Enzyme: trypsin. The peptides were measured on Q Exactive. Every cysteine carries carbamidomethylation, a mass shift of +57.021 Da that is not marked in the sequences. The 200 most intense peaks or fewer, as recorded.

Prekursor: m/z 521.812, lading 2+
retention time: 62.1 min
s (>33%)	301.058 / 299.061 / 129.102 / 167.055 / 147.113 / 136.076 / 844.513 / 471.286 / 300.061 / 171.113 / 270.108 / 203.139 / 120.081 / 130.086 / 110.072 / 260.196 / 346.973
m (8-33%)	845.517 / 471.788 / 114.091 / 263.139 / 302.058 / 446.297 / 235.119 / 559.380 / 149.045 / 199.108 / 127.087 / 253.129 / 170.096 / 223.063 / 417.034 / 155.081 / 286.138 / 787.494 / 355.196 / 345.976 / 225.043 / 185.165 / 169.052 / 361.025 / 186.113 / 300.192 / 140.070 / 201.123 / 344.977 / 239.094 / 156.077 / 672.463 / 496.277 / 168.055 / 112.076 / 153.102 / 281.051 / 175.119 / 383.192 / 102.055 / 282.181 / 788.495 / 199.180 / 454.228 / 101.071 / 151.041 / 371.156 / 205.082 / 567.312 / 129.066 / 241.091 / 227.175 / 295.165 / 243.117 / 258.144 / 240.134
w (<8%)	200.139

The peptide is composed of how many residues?
Residue count: 10.

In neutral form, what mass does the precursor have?
The m/z less the proton mass (1.00728), all multiplied by 2, is 1041.609 Da.

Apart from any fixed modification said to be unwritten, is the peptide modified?
Modifications to report: none.

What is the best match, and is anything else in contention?
TPGDILSVLK
Est. probability: 99%
Other candidates: none close

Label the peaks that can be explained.
y1-H2O: 129.102
y1-NH3: 130.086
y1: 147.113
a2: 171.113
b2: 199.108
y2: 260.196
internal PGD: 270.108
internal LSV-H2O: 282.181
internal GDI: 286.138
internal LSV: 300.192
b4: 371.156
internal PGDI: 383.192
y4: 446.297
y9²⁺: 471.286
y9²⁺ iso1: 471.788
internal PGDIL: 496.277
y5: 559.380
y6: 672.463
y7: 787.494
y7 iso1: 788.495
y8: 844.513
y8 iso1: 845.517

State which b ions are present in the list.
b2 and b4.

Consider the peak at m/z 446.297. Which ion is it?
The peak at m/z 446.297 belongs to y4, i.e. the last 4 residues (SVLK), charge 1+.